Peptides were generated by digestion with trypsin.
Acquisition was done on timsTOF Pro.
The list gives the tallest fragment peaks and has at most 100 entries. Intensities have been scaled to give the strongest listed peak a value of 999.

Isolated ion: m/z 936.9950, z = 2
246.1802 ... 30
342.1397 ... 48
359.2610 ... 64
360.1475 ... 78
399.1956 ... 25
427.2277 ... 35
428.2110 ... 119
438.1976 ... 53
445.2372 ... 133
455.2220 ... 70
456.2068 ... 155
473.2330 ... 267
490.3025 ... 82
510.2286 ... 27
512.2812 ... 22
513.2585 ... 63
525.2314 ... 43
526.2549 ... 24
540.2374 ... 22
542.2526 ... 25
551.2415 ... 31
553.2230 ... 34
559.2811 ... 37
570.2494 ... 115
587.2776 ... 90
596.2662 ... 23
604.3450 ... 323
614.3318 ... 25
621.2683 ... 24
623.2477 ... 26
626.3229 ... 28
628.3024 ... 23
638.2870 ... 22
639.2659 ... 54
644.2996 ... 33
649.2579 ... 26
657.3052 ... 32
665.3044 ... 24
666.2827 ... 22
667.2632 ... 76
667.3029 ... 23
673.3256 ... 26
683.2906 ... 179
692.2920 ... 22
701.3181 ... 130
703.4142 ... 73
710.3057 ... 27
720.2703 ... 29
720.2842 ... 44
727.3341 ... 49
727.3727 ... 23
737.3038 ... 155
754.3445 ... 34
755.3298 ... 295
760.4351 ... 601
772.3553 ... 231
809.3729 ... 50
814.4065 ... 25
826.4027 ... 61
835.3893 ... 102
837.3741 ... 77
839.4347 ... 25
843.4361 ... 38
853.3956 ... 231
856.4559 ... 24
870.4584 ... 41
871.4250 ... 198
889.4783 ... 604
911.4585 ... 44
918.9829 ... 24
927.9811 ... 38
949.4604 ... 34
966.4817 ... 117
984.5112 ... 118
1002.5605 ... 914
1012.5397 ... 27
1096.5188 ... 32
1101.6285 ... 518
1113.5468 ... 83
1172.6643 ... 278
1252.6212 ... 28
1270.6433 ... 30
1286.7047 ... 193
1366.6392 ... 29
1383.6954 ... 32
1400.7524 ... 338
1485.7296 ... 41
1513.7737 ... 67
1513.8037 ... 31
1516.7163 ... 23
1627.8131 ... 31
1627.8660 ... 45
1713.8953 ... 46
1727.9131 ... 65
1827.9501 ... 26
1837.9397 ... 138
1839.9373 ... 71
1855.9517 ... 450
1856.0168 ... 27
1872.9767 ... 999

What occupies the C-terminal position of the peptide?
Lysine [K].

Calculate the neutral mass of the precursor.
1871.975 Da [(m/z − 1.00728) × 2].

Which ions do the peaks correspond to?
246.1802 is y2 +VK | 359.2610 is y3 +L | 490.3025 is y4 +M | 604.3450 is y5 +N | 703.4142 is y6 +V | 760.4351 is y7 +G | 889.4783 is y8 +E | 1002.5605 is y9 +L | 1101.6285 is y10 +V | 1172.6643 is y11 +A | 1286.7047 is y12 +N | 1400.7524 is y13 +N | 1627.8660 is y15 +NI | 360.1475 is b4 | 473.2330 is b5 +I | 587.2776 is b6 +N | 701.3181 is b7 +N | 772.3553 is b8 +A | 871.4250 is b9 +V | 984.5112 is b10 +L | 1113.5468 is b11 +E | 1627.8131 is b16 | 856.4559 is y16-NH3 2+ | 342.1397 is b4-H2O | 455.2220 is b5-H2O | 456.2068 is b5-NH3 | 570.2494 is b6-NH3 | 754.3445 is b8-H2O | 755.3298 is b8-NH3 | 1096.5188 is b11-NH3 | 1252.6212 is b13-NH3 | 445.2372 is a5 | 559.2811 is a6 | 673.3256 is a7 | 927.9811 is prec-H2O 2+ | 1872.9767 is prec | 399.1956 is NNAV internal

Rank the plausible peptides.
- GSTNINNAVLEGVNMLVK 0.99

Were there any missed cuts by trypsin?
Zero.

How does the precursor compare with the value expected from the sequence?
Calculated m/z: 936.9960; error: -1.1 ppm.

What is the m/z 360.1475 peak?
The peak at m/z 360.1475 is the ion b4, which here means the first 4 residues (GSTN), charge 1+.

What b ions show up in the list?
b4, b5, b6, b7, b8, b9, b10, b11 and b16.